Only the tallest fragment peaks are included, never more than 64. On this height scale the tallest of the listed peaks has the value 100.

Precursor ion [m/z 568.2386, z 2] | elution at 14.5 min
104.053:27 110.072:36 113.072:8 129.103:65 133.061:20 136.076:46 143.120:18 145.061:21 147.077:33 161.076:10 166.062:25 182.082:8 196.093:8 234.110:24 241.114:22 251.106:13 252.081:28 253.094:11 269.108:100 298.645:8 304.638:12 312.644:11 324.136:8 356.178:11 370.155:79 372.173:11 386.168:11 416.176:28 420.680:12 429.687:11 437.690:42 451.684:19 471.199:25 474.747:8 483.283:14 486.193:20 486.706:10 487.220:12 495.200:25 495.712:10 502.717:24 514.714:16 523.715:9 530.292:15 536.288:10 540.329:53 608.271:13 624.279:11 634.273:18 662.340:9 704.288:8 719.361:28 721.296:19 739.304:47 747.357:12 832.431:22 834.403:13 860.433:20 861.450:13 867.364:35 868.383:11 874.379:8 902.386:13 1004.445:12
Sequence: MHFAHDYSGA (99%)
PTMs: none
Elemental formula: C50H66N14O15S
Calculated monoisotopic mass: 1134.4553 Da
Precursor error: +6.5 ppm
Explained intensity: 54%
Measured neutral mass: 1134.463 Da
Termini: one end was not made by the enzyme
Stretches of unproven order: none
Assignments:
104.053 → immonium M
110.072 → immonium H
136.076 → immonium Y
145.061 → internal SG
147.077 → y2
234.110 → y3
241.114 → a2
251.106 → internal YS
253.094 → internal HD
269.108 → b2
312.644 → b5(2+)
370.155 → b6(2+)
416.176 → b3
451.684 → b7(2+)
471.199 → internal FAHD
486.193 → b8-18(2+)
487.220 → b4
495.200 → b8(2+)
502.717 → y9(2+)
514.714 → b9-18(2+)
523.715 → b9(2+)
624.279 → b5
721.296 → b6-18
739.304 → b6
867.364 → y8
1004.445 → y9

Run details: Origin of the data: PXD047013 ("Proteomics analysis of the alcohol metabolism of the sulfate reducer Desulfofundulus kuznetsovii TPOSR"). The biological material was derived from Desulfofundulus sp. TPOSR. Sample conditions: strain: TPOSR (DSM 110707); genome: GCF_011393055.1; material: cells; treatment: methanol (20 mM) as electron donor; time: mid-exponential phase. Proteins were digested with trypsin. Instrument: Orbitrap Exploris 480, HCD.